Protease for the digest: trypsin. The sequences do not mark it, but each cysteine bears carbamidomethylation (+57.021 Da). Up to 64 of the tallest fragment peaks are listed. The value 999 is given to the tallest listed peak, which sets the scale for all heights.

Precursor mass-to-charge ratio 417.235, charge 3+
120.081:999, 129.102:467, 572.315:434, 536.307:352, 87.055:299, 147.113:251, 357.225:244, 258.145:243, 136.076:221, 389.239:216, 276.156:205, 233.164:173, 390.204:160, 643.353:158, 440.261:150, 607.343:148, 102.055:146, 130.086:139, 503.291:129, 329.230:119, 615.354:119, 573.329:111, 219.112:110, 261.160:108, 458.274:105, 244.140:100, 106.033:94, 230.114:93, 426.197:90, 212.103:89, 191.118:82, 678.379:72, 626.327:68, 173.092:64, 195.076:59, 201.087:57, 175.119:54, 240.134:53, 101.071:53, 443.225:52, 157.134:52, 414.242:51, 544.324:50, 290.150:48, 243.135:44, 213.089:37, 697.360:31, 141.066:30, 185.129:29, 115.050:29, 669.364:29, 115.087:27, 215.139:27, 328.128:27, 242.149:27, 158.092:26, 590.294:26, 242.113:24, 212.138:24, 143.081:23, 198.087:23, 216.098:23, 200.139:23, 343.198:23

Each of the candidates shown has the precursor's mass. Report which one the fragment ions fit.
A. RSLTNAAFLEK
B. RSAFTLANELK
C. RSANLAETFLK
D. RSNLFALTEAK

Candidate A, RSLTNAAFLEK. b and y ions matched in the spectrum: 11 for A, 5 for B, 3 for C and 2 for D.

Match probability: 0.99
Matched peaks:
87.055 immonium N
102.055 immonium E
115.087 int(AA-CO)
120.081 immonium F
129.102 y1-H2O
130.086 y1-NH3
143.081 int(AA)
147.113 y1
191.118 int(AF-CO)
198.087 int(TN-H2O)
215.139 int(LT)
216.098 int(TN)
219.112 int(AF)
233.164 int(FL-CO)
243.135 int(LE)
244.140 b2
258.145 y2-H2O
261.160 int(FL)
276.156 y2
290.150 int(AAF)
329.230 a3
357.225 b3
389.239 y3
390.204 int(FLE)
440.261 b4-H2O
458.274 b4
536.307 y4
572.315 b5
607.343 y5
615.354 a6
626.327 b6-NH3
643.353 b6
678.379 y6
697.360 b7-NH3